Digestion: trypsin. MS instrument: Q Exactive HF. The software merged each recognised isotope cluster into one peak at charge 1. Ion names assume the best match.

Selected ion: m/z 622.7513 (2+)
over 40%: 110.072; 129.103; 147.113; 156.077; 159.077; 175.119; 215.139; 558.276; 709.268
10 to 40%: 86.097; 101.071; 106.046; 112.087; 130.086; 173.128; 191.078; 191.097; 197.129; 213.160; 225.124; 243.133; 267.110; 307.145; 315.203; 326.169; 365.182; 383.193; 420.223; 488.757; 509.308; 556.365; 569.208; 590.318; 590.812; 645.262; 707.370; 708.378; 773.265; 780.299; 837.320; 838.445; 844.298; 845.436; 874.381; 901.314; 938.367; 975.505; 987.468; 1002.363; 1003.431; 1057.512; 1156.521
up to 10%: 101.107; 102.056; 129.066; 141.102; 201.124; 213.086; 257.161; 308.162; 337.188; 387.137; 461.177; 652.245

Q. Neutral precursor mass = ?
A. 1243.488 Da [(m/z − 1.00728) × 2].

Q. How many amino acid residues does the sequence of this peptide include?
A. 11 amino acid residues.

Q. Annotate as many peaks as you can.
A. 147.113: y1 +K, 307.145: y2 +C(+57.02), 569.208: y4 +M(+15.99)D, 773.265: y6 +GM(+15.99), 387.137: y6²⁺, 844.298: y7 +A, 901.314: y8 +G, 1002.363: y9 +T, 243.133: b2 +EL, 938.367: b9, 129.103: y1-H2O, 130.086: y1-NH3, 652.245: y5-CH4SO, 709.268: y6-CH4SO, 780.299: y7-CH4SO, 837.320: y8-CH4SO, 225.124: b2-H2O, 326.169: b3-H2O, 383.193: b4-H2O, 102.056: a1, 215.139: a2, 86.097: imm(L/I), 101.107: imm(K)

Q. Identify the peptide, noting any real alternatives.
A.
#1 ELTGAGM(+15.99)M(+15.99)DC(+57.02)K: firm, 99%

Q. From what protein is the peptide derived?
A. Elongation factor Ts (tsf, A0ABY3YYW5), residues 14 to 24.